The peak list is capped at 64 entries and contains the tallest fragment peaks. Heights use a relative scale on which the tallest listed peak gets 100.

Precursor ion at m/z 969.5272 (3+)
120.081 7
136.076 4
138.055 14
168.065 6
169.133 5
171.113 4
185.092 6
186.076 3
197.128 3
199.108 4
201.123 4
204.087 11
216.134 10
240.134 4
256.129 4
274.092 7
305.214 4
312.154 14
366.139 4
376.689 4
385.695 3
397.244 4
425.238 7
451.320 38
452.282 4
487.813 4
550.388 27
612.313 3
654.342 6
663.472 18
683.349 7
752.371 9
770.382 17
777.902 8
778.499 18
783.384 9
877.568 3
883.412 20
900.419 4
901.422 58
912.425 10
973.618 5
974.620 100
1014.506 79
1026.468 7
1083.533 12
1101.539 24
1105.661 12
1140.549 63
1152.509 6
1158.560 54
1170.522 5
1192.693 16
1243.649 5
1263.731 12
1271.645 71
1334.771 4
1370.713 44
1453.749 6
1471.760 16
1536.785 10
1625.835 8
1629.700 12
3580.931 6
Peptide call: [+304.2071]-FC[+57.0215]ASMISGLVTTAASMPVDIVK[+304.2071]
Confidence: 0.99
Formula: C116[13C]14H218N26[15N]4O37S3; Explained intensity: 82%; Cleavages seen: 21 of 21; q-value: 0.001; Protein match: Mitochondrial 2-oxoglutarate/malate carrier protein (Slc25a11, A6HG73); Taxon: Rattus norvegicus; Precursor neutral mass: 2905.560 Da; Stretches of unproven order: none
Peak annotations: 451.320 = y(1), 550.388 = y(2), 663.472 = y(3), 778.499 = y(4), 877.568 = y(5), 974.620 = y(6), 487.813 = y(6)++, 1105.661 = y(7), 1192.693 = y(8), 1263.731 = y(9), 1334.771 = y(10), 452.282 = b(1), 612.313 = b(2), 683.349 = b(3), 770.382 = b(4), 901.422 = b(5), 1014.506 = b(6), 1101.539 = b(7), 1158.560 = b(8), 1271.645 = b(9), 1370.713 = b(10), 1471.760 = b(11), 752.371 = b(4)-H2O, 883.412 = b(5)-H2O, 1083.533 = b(7)-H2O, 1140.549 = b(8)-H2O, 1453.749 = b(11)-H2O, 1625.835 = b(13)-H2O, 1243.649 = a(9), 169.133 = int PV-CO, 171.113 = int GL, 197.128 = int PV, 201.123 = int IS, 312.154 = int PVD, 425.238 = int PVDI, 120.081 = Imm-F, 305.214 = whole tag

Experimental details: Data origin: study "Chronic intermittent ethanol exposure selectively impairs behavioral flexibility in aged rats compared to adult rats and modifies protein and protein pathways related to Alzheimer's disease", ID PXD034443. The sample was sourced from Rattus norvegicus. Experimental condition: material: hippocampus; time: young adult (8 weeks old at start); tmt mix: ethanol gavage and water gavage rats; fraction: 21. Protease: trypsin. Instrument | Q Exactive HF.